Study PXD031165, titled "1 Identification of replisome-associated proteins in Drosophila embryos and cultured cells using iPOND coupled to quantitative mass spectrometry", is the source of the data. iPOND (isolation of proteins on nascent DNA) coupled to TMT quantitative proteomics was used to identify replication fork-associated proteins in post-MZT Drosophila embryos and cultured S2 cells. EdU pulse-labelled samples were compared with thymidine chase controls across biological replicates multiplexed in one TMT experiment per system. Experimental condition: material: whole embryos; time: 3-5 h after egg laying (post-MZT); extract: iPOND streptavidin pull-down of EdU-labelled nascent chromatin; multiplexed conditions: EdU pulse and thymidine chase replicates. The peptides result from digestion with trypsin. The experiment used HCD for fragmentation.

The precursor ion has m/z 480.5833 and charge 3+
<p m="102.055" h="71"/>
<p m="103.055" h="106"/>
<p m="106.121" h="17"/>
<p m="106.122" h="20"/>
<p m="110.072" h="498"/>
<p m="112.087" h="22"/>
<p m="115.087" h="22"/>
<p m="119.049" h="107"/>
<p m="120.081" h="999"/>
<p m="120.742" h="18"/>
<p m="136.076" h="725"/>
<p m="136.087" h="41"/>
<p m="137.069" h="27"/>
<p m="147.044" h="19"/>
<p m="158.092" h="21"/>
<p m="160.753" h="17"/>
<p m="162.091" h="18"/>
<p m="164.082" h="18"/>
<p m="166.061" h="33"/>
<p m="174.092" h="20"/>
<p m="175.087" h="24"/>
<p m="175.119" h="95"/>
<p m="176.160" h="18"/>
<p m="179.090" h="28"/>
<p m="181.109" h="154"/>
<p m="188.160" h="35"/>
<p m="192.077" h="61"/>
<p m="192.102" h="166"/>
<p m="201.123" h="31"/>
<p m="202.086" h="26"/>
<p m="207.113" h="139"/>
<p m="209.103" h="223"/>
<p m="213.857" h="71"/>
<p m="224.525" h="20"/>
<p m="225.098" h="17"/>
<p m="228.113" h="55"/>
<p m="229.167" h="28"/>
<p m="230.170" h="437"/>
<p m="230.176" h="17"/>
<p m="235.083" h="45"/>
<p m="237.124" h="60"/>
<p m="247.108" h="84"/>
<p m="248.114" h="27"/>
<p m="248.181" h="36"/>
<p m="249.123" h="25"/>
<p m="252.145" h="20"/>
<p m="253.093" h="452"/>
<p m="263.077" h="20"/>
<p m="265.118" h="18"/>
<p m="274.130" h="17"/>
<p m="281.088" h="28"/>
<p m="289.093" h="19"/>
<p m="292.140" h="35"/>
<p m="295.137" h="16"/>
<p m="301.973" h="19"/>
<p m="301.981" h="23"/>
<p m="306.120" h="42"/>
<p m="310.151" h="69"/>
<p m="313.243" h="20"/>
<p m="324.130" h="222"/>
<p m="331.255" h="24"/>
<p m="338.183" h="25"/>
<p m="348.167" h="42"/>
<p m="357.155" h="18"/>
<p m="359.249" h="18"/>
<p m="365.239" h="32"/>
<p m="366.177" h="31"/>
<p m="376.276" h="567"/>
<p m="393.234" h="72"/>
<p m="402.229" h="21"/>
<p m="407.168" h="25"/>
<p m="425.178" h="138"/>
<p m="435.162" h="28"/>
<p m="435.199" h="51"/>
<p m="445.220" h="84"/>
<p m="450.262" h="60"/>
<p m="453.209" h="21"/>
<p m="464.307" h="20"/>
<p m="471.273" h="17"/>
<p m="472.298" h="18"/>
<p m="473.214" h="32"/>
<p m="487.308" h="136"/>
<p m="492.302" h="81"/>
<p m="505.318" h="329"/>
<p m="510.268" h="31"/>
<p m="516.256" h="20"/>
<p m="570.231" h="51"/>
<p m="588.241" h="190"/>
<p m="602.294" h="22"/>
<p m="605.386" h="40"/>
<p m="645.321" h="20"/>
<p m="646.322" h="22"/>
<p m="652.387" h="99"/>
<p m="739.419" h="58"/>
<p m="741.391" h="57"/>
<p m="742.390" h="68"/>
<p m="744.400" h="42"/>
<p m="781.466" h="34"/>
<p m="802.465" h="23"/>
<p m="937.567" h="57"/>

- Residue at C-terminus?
  Lysine (K).

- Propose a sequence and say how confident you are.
  - YTAHDISFEK[+229.1629] (high, 99%)

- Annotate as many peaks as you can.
    376.276 y1
  505.318 y2
  652.387 y3
  739.419 y4
  265.118 b2
  473.214 b4
  588.241 b5
  359.249 y1-NH3
  487.308 y2-H2O
  247.108 b2-H2O
  570.231 b5-H2O
  237.124 a2
  445.220 a4
  181.109 int AH-CO
  201.123 int IS
  209.103 int AH
  225.098 int HD-CO
  253.093 int HD
  292.140 int TAH-H2O
  310.151 int TAH
  324.130 int AHD
  366.177 int HDI
  425.178 int TAHD
  453.209 int HDIS
  102.055 immonium E
  110.072 immonium H
  120.081 immonium F
  136.076 immonium Y
  230.170 whole tag

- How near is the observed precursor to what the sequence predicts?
  Against the calculated m/z of 480.5838, the error is -1.0 ppm.

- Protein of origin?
  60S ribosomal protein L27 (RpL27, Q9VBN5), residues 85 to 94.

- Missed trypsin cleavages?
  None present.